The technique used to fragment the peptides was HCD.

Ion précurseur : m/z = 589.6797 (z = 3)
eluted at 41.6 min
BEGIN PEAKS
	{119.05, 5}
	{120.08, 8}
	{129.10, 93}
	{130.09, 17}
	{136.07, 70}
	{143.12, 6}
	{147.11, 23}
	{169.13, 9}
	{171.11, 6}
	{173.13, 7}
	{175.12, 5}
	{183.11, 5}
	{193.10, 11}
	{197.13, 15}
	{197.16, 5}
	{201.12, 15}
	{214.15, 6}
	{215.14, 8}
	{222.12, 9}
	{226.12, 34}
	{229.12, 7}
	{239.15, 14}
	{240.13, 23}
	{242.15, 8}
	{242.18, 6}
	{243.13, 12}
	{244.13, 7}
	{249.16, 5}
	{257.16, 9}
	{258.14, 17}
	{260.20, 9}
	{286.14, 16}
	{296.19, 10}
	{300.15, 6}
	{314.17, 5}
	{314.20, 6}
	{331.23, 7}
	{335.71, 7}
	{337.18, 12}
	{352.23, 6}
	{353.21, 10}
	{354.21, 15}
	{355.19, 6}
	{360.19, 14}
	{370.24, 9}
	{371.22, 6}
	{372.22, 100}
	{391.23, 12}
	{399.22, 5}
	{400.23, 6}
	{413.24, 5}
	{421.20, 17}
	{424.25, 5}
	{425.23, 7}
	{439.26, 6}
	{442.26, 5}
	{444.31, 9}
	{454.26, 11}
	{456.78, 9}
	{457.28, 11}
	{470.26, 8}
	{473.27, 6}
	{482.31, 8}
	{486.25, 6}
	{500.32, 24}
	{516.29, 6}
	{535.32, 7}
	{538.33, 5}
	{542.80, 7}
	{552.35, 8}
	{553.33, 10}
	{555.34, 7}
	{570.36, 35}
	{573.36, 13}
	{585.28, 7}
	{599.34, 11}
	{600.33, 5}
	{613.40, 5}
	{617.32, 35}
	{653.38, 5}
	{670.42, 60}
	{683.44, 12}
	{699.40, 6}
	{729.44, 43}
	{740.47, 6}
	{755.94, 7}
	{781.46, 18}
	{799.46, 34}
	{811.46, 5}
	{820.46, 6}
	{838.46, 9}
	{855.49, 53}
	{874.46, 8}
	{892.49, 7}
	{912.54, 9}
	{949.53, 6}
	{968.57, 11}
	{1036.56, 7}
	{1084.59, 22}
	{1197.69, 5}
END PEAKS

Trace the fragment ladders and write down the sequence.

The precursor m/z of 589.6797 at charge 3+ translates to a neutral mass of 1766.017 Da.

y series, reading in from the C-terminus, initial value water plus a proton (19.018):
y1 147.11: +128.09 = K
y3 372.22: +225.11 = a gap consistent with P + Q
y4 500.32: +128.10 = K
y5 613.40: +113.08 = L/I
y6 670.42: +57.02 = G
y7 799.46: +129.04 = E
y8 912.54: +113.08 = L/I
y10 1084.59: +172.05 = a gap consistent with D + G
How far from the last y ion to MH+? 682.43 = a stretch that the mass alone does not identify

b series, N-terminal end first, starting from the mass of a proton (1.007):
b2 257.16: +256.15 = a gap consistent with K + Q
b3 370.24: +113.08 = L/I
b4 457.28: +87.04 = S
b5 570.36: +113.08 = L/I
b6 683.44: +113.08 = L/I
b8 855.49: +172.05 = a gap consistent with D + G
b9 968.57: +113.08 = L/I

These singly charged ions give only part of the sequence: [256.15 Da]LSLL[172.05 Da]LEGLK[225.11 Da]K. L = Leu or Ile.

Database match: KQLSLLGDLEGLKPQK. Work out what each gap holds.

KQ accounts for the 256.15 gap (calc. 256.154).
GD accounts for the 172.05 gap (calc. 172.048).
PQ accounts for the 225.11 gap (calc. 225.111).
The whole peptide comes to 1766.030 Da, against 1766.017 measured.

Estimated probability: 0.99
Labelled peaks: y3 = 372.22, y1-H2O = 129.10, y6 = 670.42, b8 = 855.49, b5 = 570.36, y7 = 799.46, int. PQ = 226.12, y4 = 500.32, y1 = 147.11, b2-NH3 = 240.13, y10 = 1084.59, y7-H2O = 781.46, y2-NH3 = 258.14, y1-NH3 = 130.09, int. LGD = 286.14, int. LS = 201.12, y3-H2O = 354.21, b2-H2O = 239.15, b6 = 683.44, y7-H2O^2 = 391.23, int. LE = 243.13, y11^2 = 599.34, b9 = 968.57, b4 = 457.28, int. LSL-H2O = 296.19, b3-NH3 = 353.21, b5-NH3 = 553.33, b3 = 370.24, y8^2 = 456.78, b8-NH3 = 838.46, b2 = 257.16, y8 = 912.54, b5-H2O = 552.35, b2-H2O^2 = 120.08, y4-NH3^2 = 242.15, int. LE-CO = 215.14, y4-H2O = 482.31, y6^2 = 335.71, y10^2 = 542.80, int. LS-CO = 173.13, y14^2 = 755.94, int. DL = 229.12, b3-H2O = 352.23, int. LEG = 300.15, int. LG = 171.11, y13^2 = 699.40, y3-NH3 = 355.19, int. LSL = 314.20, int. LK = 242.18, int. LG-CO = 143.12, b4-H2O = 439.26, y5 = 613.40, y15-NH3^2 = 811.46, int. QLSL = 442.26, int. LS-H2O = 183.11, int. LEGL = 413.24, int. LLGD = 399.22